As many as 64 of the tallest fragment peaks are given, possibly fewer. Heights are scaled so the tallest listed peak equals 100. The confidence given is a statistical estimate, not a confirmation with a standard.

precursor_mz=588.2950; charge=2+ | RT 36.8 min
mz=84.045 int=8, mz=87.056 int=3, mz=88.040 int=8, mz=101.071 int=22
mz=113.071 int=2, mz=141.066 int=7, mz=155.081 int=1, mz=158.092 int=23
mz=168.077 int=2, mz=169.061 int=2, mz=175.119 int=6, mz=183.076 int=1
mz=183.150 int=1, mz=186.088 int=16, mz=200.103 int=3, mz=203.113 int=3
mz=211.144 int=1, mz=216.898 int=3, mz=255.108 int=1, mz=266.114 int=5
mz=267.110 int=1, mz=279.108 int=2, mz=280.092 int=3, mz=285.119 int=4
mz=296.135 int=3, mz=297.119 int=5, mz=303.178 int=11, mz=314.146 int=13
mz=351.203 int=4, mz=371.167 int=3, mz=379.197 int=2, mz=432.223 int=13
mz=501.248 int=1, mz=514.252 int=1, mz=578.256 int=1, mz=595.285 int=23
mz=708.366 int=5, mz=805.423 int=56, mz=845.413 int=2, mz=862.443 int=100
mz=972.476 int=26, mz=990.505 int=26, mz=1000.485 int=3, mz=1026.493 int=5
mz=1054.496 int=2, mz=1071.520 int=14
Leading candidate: NAQGPLYEQR
How sure: near certain
Other contenders: none in contention
Chemical formula: C50H78N16O17
Precursor mass error: +2.0 ppm
From protein: Ubiquitin-associated protein 2-like (UBAP2L, Q14157)
Protein positions: 586-595
Protein's organism: Homo sapiens
Observed mass: 1174.575 Da
Residues whose order the peaks leave open: N1-A2
Matched peaks: {"862.443": "y7+", "805.423": "y6+", "990.505": "y8+", "158.092": "a2+", "595.285": "y4+", "101.071": "Q immonium", "186.088": "b2+", "314.146": "b3+", "432.223": "y3+", "303.178": "y2+", "84.045": "E-H2O immonium", "175.119": "y1+", "297.119": "b3-NH3+", "708.366": "y5+", "87.056": "a1+", "371.167": "b4+", "296.135": "b3-H2O+", "200.103": "internal AQ", "168.077": "b2-H2O+", "845.413": "y7-NH3+", "169.061": "b2-NH3+", "578.256": "y4-NH3+", "155.081": "internal GP", "211.144": "internal PL", "183.150": "internal PL-CO"}

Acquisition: Species: Homo sapiens. The sample: extract: MHC class I immunoprecipitated peptides. The samples were not digested with a protease. Data acquired on orbitrap.